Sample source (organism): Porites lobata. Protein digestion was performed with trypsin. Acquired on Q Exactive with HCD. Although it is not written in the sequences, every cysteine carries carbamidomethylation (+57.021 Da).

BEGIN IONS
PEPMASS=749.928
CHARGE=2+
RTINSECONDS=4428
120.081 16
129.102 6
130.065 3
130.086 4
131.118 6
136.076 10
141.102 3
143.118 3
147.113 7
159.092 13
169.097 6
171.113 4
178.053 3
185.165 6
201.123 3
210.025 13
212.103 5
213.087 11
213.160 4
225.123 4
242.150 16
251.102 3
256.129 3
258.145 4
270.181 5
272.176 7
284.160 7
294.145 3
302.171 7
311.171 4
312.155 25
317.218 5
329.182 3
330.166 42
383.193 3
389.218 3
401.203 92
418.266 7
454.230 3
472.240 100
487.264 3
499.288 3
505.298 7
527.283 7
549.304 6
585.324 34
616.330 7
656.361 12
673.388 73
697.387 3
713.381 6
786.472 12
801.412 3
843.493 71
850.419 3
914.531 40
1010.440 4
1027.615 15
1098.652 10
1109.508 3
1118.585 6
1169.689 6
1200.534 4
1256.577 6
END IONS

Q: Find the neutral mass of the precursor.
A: The calculation (m/z − 1.00728) × 2 returns 1497.841 Da.

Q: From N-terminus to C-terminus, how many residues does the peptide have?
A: Its length is 16 residues.

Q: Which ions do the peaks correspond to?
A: 147.113 -> y1, 317.218 -> y3, 418.266 -> y4, 505.298 -> y5, 673.388 -> y7, 786.472 -> y8, 843.493 -> y9, 914.531 -> y10, 1027.615 -> y11, 1098.652 -> y12, 1169.689 -> y13, 330.166 -> b3, 401.203 -> b4, 472.240 -> b5, 585.324 -> b6, 656.361 -> b7, 713.381 -> b8, 129.102 -> y1-H2O, 130.086 -> y1-NH3, 213.087 -> b2-H2O, 312.155 -> b3-H2O, 383.193 -> b4-H2O, 454.230 -> b5-H2O, 302.171 -> a3, 141.102 -> int(PA-CO), 143.118 -> int(VA-CO), 169.097 -> int(PA), 171.113 -> int(VA), 242.150 -> int(VAA), 256.129 -> int(PAS), 258.145 -> int(SVA), 329.182 -> int(SVAA), 527.283 -> int(PASTGI)

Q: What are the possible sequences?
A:
* [Acetyl]-TSVAALAGIPASTGIK, 0.99